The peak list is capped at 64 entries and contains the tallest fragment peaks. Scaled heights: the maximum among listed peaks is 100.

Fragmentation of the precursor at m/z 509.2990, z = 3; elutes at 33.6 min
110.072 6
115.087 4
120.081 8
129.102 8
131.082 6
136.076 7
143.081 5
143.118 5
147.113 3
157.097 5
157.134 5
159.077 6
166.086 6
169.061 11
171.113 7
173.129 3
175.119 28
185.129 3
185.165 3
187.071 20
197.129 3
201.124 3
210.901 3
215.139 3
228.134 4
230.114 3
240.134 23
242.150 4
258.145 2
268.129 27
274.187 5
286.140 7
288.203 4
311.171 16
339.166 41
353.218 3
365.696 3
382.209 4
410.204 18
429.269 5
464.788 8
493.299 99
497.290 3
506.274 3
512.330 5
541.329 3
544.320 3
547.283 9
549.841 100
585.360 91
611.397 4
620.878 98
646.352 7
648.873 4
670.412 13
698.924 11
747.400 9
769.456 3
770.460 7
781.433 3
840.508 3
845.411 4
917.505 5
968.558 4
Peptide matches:
- EGVAALGATQVVVRR (0.99)
Modified residues: none
Chemical formula: C65H116N22O20
Calculated mass: 1524.8736 Da
Precursor mass error: +1.0 ppm
Matched intensity: 78%
Bonds covered: 9 of 14
Source protein: Negative regulator of sigma24 activity (rseB, Q0K8M7)
Residues: 312-326
Neutral mass: 1524.875 Da
Residues the ladder does not order: T9-R14
Fragment assignments: y1 (175.119); y7^2 (429.269); y8^2 (464.788); y9^2 (493.299); y10^2 (549.841); y11^2 (585.360); y12^2 (620.878); y13^2 (670.412); y14^2 (698.924); b2 (187.071); b3 (286.140); y4-NH3 (512.330); y5-NH3 (611.397); y7-NH3 (840.508); y9-NH3 (968.558); y10-NH3^2 (541.329); b2-H2O (169.061); b3-H2O (268.129); b4-H2O (339.166); b5-H2O (410.204); a2 (159.077); a3 (258.145); internal AA-CO (115.087); internal AA (143.081); internal VA-CO (143.118); internal AL-CO (157.134); internal VA (171.113); internal AL (185.129); internal QV (228.134); internal TQ (230.114); internal VAA (242.150)
Probable co-eluting peptide: VGLTVSDAVR (2+), giving b2 (157.097); y2 (274.187); y5 (547.283); y6 (646.352); y7 (747.400); y9 (917.505)

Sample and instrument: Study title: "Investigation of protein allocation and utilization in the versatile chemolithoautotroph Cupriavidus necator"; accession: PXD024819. In terms of species, the sample is from Cupriavidus necator H16. Recorded for this sample: strain: H16 (DSM 428); genome: GCA_000009285.2; material: whole cells; setting: chemostat steady state; medium: minimal medium, ammonium limitation (fructose carbon source); dilution rate: 0.20 per hour. Proteolysis was carried out with trypsin. Instrument: Q Exactive HF, HCD.